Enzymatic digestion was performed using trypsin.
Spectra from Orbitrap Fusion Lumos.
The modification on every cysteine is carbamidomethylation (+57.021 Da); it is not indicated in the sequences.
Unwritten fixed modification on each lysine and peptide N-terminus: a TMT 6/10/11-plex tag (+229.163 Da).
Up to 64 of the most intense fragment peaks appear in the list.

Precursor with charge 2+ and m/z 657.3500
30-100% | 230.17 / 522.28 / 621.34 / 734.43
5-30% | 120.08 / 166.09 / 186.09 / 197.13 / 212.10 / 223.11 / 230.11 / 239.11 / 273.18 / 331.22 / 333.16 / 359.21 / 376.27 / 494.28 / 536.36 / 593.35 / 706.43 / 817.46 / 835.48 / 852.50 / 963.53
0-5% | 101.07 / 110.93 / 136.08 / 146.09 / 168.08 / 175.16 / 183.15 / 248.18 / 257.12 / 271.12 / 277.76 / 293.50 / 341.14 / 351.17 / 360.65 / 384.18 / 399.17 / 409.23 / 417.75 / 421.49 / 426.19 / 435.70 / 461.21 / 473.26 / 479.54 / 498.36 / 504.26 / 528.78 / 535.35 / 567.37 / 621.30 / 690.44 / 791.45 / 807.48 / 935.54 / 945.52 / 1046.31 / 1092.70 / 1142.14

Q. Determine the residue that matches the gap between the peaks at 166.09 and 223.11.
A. A residue mass of 57.02, that of glycine (G), matches the observed gap of 57.02.

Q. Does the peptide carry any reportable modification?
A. No, there is none to report.

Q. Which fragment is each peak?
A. 166.09 y1 +F | 223.11 y2 +G | 351.17 y3 +Q | 359.21 b1 +E | 522.28 b2 +Y | 621.34 b3 +V | 734.43 b4 +L | 835.48 b5 +T | 963.53 b6 +Q | 333.16 y3-18 | 461.21 y4-18 | 504.26 b2-18 | 817.46 b5-18 | 945.52 b6-18 | 331.22 a1 | 494.28 a2 | 593.35 a3 | 706.43 a4 | 807.48 a5 | 935.54 a6 | 186.09 QG internal | 212.10 TQ-18 internal | 230.11 TQ internal | 257.12 QQ internal | 101.07 imm Q | 120.08 imm F | 136.08 imm Y | 230.17 tag ion

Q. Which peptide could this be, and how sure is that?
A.
1. EYVLTQQGF [99%]

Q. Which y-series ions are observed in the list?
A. y1, y2 and y3.